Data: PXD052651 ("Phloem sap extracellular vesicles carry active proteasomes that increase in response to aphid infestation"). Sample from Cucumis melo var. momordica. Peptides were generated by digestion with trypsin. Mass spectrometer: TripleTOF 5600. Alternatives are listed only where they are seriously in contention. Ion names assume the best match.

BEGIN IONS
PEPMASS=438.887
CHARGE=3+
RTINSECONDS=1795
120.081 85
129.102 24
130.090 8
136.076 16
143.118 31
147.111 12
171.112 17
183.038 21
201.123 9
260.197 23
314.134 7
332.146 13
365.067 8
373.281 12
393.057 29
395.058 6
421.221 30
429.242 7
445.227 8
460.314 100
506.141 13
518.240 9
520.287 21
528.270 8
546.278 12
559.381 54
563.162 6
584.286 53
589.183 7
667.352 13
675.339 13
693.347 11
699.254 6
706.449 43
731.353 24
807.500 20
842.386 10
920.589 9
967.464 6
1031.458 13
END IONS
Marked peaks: Imm-F at 120.081 | Imm-Y at 136.076 | a2 at 143.118 | b2 at 171.112 | y3 at 421.221 | y4-CH4SO at 520.287 | y4 at 584.286 | y5-CH4SO at 667.352 | y5 at 731.353 | y6-NH3 at 842.386 | y8-CH4SO at 967.464 | y8 at 1031.458
Match: AVLGDQFYM(+15.99)VR
Match confidence: very strong, 99%
Close rivals: n/a
Formula: C59H91N15O17S
Monoisotopic mass: 1313.6438 Da
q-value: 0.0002
Protein match: soluble epoxide hydrolase (E5676_scaffold655G001190, A0A5A7TNE2)
Location: 177-187
Measured neutral mass: 1313.639 Da